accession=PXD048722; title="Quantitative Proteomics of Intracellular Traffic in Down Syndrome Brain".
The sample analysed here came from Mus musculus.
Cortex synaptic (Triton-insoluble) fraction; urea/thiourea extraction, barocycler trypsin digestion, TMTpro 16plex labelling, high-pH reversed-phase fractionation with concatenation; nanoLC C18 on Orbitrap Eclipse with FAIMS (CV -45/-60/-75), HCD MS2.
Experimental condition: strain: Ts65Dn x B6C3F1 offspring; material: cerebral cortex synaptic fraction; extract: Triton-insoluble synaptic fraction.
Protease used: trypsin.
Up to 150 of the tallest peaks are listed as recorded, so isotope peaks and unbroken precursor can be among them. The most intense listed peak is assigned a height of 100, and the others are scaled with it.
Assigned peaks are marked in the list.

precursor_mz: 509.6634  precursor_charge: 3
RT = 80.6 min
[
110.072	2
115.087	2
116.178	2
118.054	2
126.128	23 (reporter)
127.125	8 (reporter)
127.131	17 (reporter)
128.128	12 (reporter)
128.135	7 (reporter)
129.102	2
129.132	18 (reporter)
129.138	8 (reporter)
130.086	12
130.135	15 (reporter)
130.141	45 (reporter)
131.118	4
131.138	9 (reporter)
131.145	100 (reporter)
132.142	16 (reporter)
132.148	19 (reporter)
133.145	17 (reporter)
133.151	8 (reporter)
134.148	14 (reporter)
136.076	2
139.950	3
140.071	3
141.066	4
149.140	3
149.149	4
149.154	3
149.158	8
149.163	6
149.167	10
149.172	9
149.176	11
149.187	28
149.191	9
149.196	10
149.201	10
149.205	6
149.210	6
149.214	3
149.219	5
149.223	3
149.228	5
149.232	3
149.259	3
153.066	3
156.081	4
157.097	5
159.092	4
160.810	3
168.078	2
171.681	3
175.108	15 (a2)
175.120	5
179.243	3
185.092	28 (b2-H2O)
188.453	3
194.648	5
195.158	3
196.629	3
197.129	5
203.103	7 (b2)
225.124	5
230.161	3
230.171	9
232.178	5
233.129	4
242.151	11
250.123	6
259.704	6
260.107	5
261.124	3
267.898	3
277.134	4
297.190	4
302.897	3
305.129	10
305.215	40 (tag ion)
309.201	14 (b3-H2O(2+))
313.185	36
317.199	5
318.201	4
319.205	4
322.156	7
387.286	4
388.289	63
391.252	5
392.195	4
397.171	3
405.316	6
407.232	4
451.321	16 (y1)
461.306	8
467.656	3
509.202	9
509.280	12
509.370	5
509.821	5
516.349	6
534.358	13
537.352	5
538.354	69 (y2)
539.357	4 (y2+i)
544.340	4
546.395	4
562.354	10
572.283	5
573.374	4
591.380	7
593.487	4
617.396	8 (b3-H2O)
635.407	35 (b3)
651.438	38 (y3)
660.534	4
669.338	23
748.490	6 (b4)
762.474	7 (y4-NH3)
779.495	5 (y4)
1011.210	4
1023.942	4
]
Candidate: TTK[TMTpro]LQLSK[TMTpro] (confidence 0.99)
Mods: a TMTpro tag on K3 and a TMTpro tag on K8 | Elemental formula: C56[13C]14H125N13[15N]4O19 | Calculated mass: 1525.9689 Da | Share of listed intensity explained: 51% | Backbone bonds with an ion: 6 of 7 | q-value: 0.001 | Source protein: DnaJ homolog subfamily A member 2 (Dnaja2, Q9QYJ0) | Organism: Mus musculus | Residues the ladder does not order: none